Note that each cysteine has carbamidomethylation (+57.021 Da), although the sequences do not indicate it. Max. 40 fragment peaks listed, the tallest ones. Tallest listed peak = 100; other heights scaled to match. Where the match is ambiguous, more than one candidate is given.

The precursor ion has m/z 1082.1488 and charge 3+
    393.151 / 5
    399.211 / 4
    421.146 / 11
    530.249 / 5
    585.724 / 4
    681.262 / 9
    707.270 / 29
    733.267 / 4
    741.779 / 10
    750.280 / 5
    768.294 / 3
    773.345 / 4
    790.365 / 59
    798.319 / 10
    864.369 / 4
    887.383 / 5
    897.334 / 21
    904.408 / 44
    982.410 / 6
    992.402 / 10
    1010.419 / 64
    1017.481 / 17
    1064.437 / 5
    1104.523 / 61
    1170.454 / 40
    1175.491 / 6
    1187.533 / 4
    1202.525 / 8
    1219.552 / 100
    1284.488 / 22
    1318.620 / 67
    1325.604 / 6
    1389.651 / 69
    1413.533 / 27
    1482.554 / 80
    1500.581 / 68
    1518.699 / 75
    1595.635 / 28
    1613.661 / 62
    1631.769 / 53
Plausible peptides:
#1 EN[-17.0265]GHPYSEICNESIIEAVDSLNPYMHSR [0.70]
Precursor neutral mass: 3243.425 Da
Labelled peaks:
399.211  y3
530.249  y4
790.365  y6
904.408  y7
1104.523  y9
1219.552  y10
1318.620  y11
1389.651  y12
1518.699  y13
1631.769  y14
421.146  b4
681.262  b6
768.294  b7
897.334  b8
1010.419  b9
1170.454  b10
585.724  b10 2+
1284.488  b11
1413.533  b12
707.270  b12 2+
1500.581  b13
1613.661  b14
773.345  y6-NH3
887.383  y7-NH3
1202.525  y10-NH3
750.280  b7-H2O
992.402  b9-H2O
1482.554  b13-H2O
741.779  b13-H2O 2+
1595.635  b14-H2O
798.319  b14-H2O 2+
393.151  a4

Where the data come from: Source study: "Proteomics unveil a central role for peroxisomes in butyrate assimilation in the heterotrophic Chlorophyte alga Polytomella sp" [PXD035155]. The specimen is from Polytomella sp. SAG 198.80. Sample details: strain: SAG 198.80; material: cells; medium: HAP medium with acetate (1 gC/L); time: exponential growth phase. Cleavage enzyme: trypsin. Analysis was carried out on Q Exactive HF.